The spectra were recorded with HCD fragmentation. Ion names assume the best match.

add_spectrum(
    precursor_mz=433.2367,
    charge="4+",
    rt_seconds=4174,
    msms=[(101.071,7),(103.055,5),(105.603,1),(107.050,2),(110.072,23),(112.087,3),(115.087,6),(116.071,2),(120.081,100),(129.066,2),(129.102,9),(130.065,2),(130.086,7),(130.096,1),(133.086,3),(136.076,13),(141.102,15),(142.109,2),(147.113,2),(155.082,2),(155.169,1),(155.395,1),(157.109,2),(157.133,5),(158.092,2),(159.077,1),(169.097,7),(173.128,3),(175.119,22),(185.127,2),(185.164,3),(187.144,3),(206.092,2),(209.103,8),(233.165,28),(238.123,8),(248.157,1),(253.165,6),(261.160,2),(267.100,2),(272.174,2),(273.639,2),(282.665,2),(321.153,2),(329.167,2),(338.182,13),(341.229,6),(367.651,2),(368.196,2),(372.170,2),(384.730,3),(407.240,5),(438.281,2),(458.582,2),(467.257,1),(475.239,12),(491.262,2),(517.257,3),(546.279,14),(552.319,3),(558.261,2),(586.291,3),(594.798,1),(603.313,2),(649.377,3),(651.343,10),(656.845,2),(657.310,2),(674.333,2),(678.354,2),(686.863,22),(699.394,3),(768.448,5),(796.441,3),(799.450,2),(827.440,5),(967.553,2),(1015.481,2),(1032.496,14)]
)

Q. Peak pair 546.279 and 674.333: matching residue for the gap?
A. The two peaks differ by 128.054; this matches glutamine (Q), residue mass 128.059.

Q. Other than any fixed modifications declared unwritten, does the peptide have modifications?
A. No, nothing to report.

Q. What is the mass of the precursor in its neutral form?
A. 1728.918 Da. Working: subtract the proton mass 1.00728 from the m/z, then multiply by 4.

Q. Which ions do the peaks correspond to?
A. 175.119 y_1 +R | 338.182 y_2 +Y | 475.239 y_3 +H | 238.123 y_3++ | 546.279 y_4 +A | 273.639 y_4++ | 674.333 y_5 +Q | 1032.496 y_9 | 594.798 y_10++ +R | 651.343 y_11++ +L | 686.863 y_12++ +A | 368.196 y_13++++ +P | 261.160 b_2 +LF | 157.109 y_1-H2O | 158.092 y_1-NH3 | 321.153 y_2-NH3 | 657.310 y_5-NH3 | 1015.481 y_9-NH3 | 586.291 y_10-NH3++ | 678.354 y_12-NH3++ | 233.165 a_2 | 141.102 int. PA-CO | 155.082 int. PG | 157.133 int. AL-CO | 169.097 int. PA | 185.127 int. AL | 209.103 int. AH | 341.229 int. ALR | 438.281 int. PALR | 101.071 imm. Q | 110.072 imm. H | 112.087 imm. R-NH3 | 120.081 imm. F | 136.076 imm. Y

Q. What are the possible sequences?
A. LFPALRPGGFQAHYR
How sure: 0.99